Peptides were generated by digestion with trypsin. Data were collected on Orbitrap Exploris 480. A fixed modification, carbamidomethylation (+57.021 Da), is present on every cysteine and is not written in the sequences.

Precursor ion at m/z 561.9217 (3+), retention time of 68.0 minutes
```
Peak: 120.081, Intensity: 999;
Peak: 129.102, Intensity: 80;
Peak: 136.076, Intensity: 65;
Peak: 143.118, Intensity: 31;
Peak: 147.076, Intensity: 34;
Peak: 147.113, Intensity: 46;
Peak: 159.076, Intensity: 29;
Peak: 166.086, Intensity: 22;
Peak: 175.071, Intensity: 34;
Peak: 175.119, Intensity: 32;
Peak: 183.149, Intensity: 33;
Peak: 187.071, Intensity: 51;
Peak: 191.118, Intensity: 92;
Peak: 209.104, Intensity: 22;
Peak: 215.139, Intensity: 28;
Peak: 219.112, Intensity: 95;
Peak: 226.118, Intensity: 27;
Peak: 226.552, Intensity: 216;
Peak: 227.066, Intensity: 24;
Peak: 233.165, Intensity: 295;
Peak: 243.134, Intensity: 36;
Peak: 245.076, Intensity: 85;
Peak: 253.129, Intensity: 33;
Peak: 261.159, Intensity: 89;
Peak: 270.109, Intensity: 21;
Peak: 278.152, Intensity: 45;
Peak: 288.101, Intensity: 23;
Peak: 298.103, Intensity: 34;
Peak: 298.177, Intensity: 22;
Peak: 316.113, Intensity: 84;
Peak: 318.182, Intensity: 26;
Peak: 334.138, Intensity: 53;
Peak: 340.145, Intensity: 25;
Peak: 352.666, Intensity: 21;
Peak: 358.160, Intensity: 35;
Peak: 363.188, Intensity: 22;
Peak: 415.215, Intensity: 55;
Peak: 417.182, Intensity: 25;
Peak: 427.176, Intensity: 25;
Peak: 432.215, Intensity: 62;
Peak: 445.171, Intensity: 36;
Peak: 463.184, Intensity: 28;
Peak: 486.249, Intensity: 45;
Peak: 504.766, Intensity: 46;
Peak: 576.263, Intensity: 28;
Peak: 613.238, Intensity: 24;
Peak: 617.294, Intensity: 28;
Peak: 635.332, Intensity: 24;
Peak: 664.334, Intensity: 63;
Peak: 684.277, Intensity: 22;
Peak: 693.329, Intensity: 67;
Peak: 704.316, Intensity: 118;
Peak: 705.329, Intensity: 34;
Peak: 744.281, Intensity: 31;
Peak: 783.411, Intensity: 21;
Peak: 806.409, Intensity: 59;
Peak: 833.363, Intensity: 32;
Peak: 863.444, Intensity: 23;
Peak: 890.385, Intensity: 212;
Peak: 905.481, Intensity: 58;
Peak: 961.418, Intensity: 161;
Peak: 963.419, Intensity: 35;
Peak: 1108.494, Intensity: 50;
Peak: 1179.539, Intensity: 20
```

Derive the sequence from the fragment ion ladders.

From precursor m/z 561.9217 and charge 3+, the neutral mass comes to 1682.743 Da.

We read the y series from the C-terminus, starting from water plus a proton (19.018):
y1 147.113: +128.095 = K
y2 278.152: +131.039 = M
y3 415.215: +137.063 = H
y4 486.249: +71.034 = A
y5 617.294: +131.045 = M
y6 704.316: +87.022 = S
y7 833.363: +129.047 = E
y8 890.385: +57.022 = G
y9 961.418: +71.033 = A
y10 1108.494: +147.076 = F
y11 1179.539: +71.045 = A
Gap between the last y ion and the whole peptide (MH+): 504.21 = a gap, not read here

b ladder from the N-terminus, baseline proton = 1.007:
b2 261.159: +260.152 = a gap consistent with F + L/I
b? 576.263: +315.104 = a gap consistent with E + W

The complement of y 1179.539 lies 244.06 from b 261.159: a gap consistent with D + E

That gives {260.152}{244.06}AFAGESMAHMK; these steps do not settle the rest.

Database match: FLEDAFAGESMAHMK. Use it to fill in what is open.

260.152 = FL (calculated 260.152)
244.06 = ED (calculated 244.070)
The peptide's calculated mass is 1682.743 Da.

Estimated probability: 99%
Annotated peaks:
147.113  y1
278.152  y2
415.215  y3
486.249  y4
617.294  y5
704.316  y6
352.666  y6^2
833.363  y7
417.182  y7^2
890.385  y8
961.418  y9
1108.494  y10
1179.539  y11
261.159  b2
576.263  b5
129.102  y1-H2O
705.329  b6-H2O
233.165  a2
159.076  internal-DA-CO
187.071  internal-DA
191.118  internal-AF-CO
209.104  internal-AH
215.139  internal-LE-CO
219.112  internal-AF
227.066  internal-ED-H2O
243.134  internal-LE
245.076  internal-ED
298.103  internal-EDA-H2O
316.113  internal-EDA
334.138  internal-DAF
340.145  internal-MAH
358.160  internal-LED
427.176  internal-SMAH
463.184  internal-EDAF
120.081  imm. F